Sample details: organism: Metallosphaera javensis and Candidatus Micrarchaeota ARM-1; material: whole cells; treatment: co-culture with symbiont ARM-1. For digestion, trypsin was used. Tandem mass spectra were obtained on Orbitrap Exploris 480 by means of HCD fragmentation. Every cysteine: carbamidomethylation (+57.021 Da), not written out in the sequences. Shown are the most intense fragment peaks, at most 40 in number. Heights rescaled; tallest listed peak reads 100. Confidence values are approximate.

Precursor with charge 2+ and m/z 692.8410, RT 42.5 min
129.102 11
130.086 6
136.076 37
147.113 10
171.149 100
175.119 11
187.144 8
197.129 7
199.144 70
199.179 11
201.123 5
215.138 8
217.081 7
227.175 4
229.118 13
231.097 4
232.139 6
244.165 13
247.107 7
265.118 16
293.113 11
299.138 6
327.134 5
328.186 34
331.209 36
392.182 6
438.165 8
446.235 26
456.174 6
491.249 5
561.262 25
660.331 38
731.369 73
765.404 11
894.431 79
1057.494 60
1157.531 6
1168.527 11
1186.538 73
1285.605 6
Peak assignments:
175.119 → y1
232.139 → y2
331.209 → y3
446.235 → y4
561.262 → y5
660.331 → y6
731.369 → y7
894.431 → y8
1057.494 → y9
1186.538 → y10
1285.605 → y11
199.144 → b2
328.186 → b3
491.249 → b4
1168.527 → y10-H2O
171.149 → a2
201.123 → internal VE-CO
229.118 → internal VE
265.118 → internal EY-CO
293.113 → internal EY
299.138 → internal YY-CO
327.134 → internal YY
392.182 → internal VEY
438.165 → internal EYY-H2O
456.174 → internal EYY
136.076 → immonium Y
Proposed peptide: VVEYYAVDDVGR
Probability: 0.99
Chemical formula: C62H93N15O21
Monoisotopic mass: 1383.6670 Da
Precursor error: +0.3 ppm
Intensity explained: 87%
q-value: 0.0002
Observed mass: 1383.667 Da
Order not shown by the fragments: none